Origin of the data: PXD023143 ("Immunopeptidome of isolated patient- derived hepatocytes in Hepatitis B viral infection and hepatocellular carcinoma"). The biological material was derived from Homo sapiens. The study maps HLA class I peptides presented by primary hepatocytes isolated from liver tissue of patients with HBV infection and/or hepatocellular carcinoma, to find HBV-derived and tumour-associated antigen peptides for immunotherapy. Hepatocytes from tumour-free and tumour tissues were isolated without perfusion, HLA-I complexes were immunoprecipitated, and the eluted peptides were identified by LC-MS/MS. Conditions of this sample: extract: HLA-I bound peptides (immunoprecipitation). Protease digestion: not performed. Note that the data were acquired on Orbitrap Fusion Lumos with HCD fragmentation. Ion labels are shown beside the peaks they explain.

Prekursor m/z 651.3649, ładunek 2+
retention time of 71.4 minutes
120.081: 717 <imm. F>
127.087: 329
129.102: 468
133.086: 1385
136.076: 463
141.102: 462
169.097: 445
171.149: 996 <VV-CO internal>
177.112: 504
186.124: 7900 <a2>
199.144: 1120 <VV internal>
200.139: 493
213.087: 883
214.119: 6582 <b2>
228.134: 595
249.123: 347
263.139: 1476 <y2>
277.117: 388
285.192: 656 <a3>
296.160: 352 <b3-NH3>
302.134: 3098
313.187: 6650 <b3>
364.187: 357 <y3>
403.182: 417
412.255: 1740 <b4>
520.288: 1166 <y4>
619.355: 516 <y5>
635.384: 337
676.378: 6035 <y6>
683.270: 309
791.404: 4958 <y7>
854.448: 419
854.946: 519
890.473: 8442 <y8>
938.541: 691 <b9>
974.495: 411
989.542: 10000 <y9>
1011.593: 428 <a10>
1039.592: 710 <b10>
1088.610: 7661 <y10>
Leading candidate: NVVVVDGVRTPF [99%]
Calculated mass: 1300.7139 Da | Precursor error: +1.0 ppm | Explained intensity: 85% | Cleavages seen: 9 of 11 | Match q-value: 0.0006 | Organism: Homo sapiens | Measured neutral mass: 1300.715 Da | Order not fixed by the main ion series: N1-V2, P11-F12